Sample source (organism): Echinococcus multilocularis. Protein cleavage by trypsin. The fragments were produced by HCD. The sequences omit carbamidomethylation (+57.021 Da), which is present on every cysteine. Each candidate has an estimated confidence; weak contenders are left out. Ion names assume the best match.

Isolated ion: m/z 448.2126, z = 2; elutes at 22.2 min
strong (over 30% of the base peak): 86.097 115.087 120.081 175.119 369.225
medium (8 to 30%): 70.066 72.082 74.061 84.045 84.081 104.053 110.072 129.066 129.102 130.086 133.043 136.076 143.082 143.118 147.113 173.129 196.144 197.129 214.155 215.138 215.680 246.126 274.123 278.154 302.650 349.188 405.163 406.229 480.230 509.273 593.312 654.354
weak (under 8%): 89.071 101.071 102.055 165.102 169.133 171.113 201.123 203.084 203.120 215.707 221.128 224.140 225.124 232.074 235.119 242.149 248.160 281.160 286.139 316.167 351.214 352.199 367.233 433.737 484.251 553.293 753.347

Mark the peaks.
y1 +K (147.113), y2 +M (278.154), y3 +A (349.188), y4 +M (480.230), y5 +L (593.312), y6 +C (753.347), b2 +AA (143.082), y1-H2O (129.102), y1-NH3 (130.086), a2 (115.087), int(LMA) (316.167), int(CLM) (405.163), imm K-NH3 (84.081), imm L/I (86.097), imm M (104.053), imm C(cam) (133.043)

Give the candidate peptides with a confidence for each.
#1 AACLMAMK (confidence 99%)

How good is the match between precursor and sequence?
Expected m/z 448.2136; deviation -2.1 ppm.